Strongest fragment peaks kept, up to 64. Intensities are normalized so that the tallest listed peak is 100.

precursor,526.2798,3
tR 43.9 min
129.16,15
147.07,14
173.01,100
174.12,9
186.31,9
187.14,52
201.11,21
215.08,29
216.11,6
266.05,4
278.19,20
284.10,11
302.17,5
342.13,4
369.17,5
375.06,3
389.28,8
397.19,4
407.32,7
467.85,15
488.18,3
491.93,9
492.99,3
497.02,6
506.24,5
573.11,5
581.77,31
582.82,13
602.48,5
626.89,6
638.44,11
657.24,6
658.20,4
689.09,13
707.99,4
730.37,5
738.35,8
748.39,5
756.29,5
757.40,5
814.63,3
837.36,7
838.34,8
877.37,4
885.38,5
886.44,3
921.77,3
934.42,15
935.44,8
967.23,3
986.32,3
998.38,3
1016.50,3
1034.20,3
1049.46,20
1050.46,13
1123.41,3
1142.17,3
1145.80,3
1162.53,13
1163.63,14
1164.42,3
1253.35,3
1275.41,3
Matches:
* SLTLLDGENKVEMK (99%)
Modified residues: none
Calculated monoisotopic mass: 1575.8178 Da
Explained intensity: 55%
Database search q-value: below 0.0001
Residues the ladder does not order: S1-L2, N9-K10, V11-E12
Fragment assignments:
| m/z | ion |
|---|---|
| 129.16 | y1-H2O |
| 147.07 | y1 |
| 173.01 | a2 |
| 201.11 | b2 |
| 278.19 | y2 |
| 284.10 | b3-H2O |
| 302.17 | b3 |
| 397.19 | b4-H2O |
| 467.85 | y8²⁺ |
| 488.18 | y4-H2O |
| 506.24 | y4 |
| 581.77 | y10²⁺ |
| 638.44 | y11²⁺ |
| 689.09 | y12²⁺ |
| 730.37 | y6-H2O |
| 748.39 | y6 |
| 877.37 | y7 |
| 934.42 | y8 |
| 935.44 | y8 isotope |
| 1049.46 | y9 |
| 1050.46 | y9 isotope |
| 1162.53 | y10 |

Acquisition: The sample derives from Xenopus laevis. Experimental condition: material: egg extract; extract: biotinylated H3.3 N-terminal tail peptide pull-down, streptavidin beads. The peptides come from proteins digested with trypsin. Which instrument and fragmentation? Orbitrap Fusion and HCD. MS2 resolution: low (0.5 m/z tolerance).